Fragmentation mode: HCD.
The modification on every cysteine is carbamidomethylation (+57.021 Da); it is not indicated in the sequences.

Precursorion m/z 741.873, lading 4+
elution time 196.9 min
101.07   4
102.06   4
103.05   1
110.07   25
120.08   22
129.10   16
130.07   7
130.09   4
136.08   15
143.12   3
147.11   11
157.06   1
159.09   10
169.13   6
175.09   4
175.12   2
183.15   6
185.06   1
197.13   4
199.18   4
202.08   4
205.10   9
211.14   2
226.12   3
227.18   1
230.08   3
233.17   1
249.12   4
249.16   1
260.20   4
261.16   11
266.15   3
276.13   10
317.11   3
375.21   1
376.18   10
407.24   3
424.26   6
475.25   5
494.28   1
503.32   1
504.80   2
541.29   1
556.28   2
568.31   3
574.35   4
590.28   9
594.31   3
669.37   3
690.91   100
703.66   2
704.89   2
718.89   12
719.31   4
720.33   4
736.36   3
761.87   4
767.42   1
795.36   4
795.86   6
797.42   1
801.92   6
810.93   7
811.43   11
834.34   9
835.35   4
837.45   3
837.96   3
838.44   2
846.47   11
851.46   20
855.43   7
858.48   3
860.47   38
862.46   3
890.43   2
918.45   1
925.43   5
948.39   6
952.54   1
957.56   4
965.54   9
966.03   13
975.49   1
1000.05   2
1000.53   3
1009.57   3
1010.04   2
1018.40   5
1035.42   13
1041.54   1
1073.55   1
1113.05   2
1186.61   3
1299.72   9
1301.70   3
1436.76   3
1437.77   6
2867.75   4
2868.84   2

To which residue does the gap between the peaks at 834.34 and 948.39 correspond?
The gap equals 114.05 and corresponds to asparagine (N), which has a residue mass of 114.04.

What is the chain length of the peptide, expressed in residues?
Residues: 26.

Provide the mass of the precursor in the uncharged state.
Applying (m/z − 1.00728) × 4 yields 2963.463 Da.

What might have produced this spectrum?
FENLREIGNLLHPSVPISNDEDVDNK - 99%

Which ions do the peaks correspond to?
102.06: E immonium
110.07: H immonium
120.08: F immonium
129.10: y1-H2O
130.09: y1-NH3
147.11: y1
249.12: a2
261.16: y2
317.11: internal-SND
376.18: y3
475.25: y4
590.28: y5
718.89: b12 2+
719.31: y6
767.42: b13 2+
801.92: b14-H2O 2+
810.93: b14 2+
811.43: b14 2+ M+1
834.34: y7
851.46: b15-H2O 2+
860.47: b15 2+
948.39: y8
965.54: b17 2+
966.03: b17 2+ M+1
1000.05: b18-H2O 2+
1000.53: b18-NH3 2+
1018.40: y9-NH3
1035.42: y9
1073.55: b9
1186.61: b10
1299.72: b11
1436.76: b12

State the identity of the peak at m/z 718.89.
That's b12 2+ at m/z 718.89, in other words the first 12 residues (FENLREIGNLLH), charge 2+.

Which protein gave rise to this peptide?
Serine--tRNA ligase, cytoplasmic (SARS1, P49591), residues 129 to 154.